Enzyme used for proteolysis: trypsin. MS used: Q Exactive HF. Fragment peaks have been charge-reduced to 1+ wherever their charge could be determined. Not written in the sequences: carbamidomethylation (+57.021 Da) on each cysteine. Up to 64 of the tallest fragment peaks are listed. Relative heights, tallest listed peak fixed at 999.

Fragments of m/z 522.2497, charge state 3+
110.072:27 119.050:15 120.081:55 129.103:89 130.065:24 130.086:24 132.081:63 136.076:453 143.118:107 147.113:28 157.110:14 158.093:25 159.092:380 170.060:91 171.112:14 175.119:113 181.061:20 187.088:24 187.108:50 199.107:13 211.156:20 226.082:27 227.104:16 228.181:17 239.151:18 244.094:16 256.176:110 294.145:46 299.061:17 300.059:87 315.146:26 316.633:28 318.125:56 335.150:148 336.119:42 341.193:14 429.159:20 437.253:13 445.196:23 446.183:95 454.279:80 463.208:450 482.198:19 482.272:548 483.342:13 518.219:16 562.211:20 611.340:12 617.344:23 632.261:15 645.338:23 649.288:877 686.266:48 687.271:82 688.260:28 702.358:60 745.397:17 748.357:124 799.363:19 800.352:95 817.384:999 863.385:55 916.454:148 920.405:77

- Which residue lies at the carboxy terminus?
  Arginine, written R.

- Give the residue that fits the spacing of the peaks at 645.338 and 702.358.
  The step is 57.020; glycine (G) has residue mass 57.021 and matches it.

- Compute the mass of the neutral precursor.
  Subtract 1.00728 from the m/z and multiply the result by 3: 1563.727 Da.

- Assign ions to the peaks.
  175.12 -> y1 +R | 335.15 -> y2 +C | 463.21 -> y3 +Q | 649.29 -> y4 +W | 748.36 -> y5 +V | 863.39 -> y6 +D | 920.41 -> y7 +G | 256.18 -> b2 +RV | 482.27 -> b4 +PE | 645.34 -> b5 +Y | 702.36 -> b6 +G | 817.38 -> b7 +D | 916.45 -> b8 +V | 157.11 -> y1-H2O | 158.09 -> y1-NH3 | 318.13 -> y2-NH3 | 445.20 -> y3-H2O | 446.18 -> y3-NH3 | 632.26 -> y4-NH3 | 316.63 -> y4-NH3++ | 239.15 -> b2-NH3 | 120.08 -> b2-NH3++ | 800.35 -> b7-NH3 | 228.18 -> a2 | 454.28 -> a4 | 617.34 -> a5 | 199.11 -> internal PE-CO | 227.10 -> internal PE | 315.15 -> internal WQ | 336.12 -> internal YGD | 562.21 -> internal PEYGD | 136.08 -> immonium Y | 159.09 -> immonium W

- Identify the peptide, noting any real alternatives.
  RVPEYGDVWQCR - 99%

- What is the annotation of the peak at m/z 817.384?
  The peak at m/z 817.384 is assigned to b7, which represents the first 7 residues (RVPEYGD), charge 1+.

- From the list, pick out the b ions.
  b2, b4, b5, b6, b7 and b8.